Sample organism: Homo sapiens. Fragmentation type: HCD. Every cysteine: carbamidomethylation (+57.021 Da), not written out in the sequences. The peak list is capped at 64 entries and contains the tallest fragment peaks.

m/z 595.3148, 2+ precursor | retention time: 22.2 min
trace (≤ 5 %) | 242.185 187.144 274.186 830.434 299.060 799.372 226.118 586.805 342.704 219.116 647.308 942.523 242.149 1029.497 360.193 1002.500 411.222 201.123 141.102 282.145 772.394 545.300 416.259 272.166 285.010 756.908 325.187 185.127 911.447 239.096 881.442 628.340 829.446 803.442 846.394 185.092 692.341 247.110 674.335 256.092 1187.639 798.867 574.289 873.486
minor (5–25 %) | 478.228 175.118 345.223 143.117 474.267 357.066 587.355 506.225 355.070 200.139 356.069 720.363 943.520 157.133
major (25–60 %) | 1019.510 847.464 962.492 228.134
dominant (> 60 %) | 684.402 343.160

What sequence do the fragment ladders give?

The precursor, m/z 595.3148 with charge state 2+, has neutral mass 1188.615 Da.

y series read C-terminus first; origin at water plus a proton (19.018):
y1 175.118: +156.100 = R
y2 274.186: +99.068 = V
y3 345.223: +71.037 = A
y4 474.267: +129.044 = E
y5 587.355: +113.088 = L/I
y6 684.402: +97.047 = P
y7 847.464: +163.062 = Y
y8 962.492: +115.028 = D
y9 1019.510: +57.018 = G
From the final y ion to the whole peptide (MH+): 170.11 = maybe A + V, or G + L/I; order not shown

From a start of one proton (1.007), the b ions read from the N-terminal end:
b2 228.134: +227.127 = maybe A + R, or L/I + N, or Q + V; order not shown
b3 343.160: +115.026 = D
b4 506.225: +163.065 = Y

Putting the steps together: [170.11]GDYPLEAVR. This is not a full sequence. L is written for L/I.

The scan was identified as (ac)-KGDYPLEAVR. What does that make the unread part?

(ac)-K weighs 170.106, for the gap of 170.11.
Whole peptide: calculated 1188.614 Da, measured 1188.615.

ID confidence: fairly high
Fragment ions:
684.40	y6
343.16	b3
1019.51	y9
847.46	y7
962.49	y8
228.13	b2
478.23	a4
175.12	y1
345.22	y3
143.12	a1
474.27	y4
587.36	y5
506.23	b4
200.14	a2
274.19	y2
830.43	y7-NH3
342.70	y6²⁺
411.22	internal PLEA
829.45	y7-H2O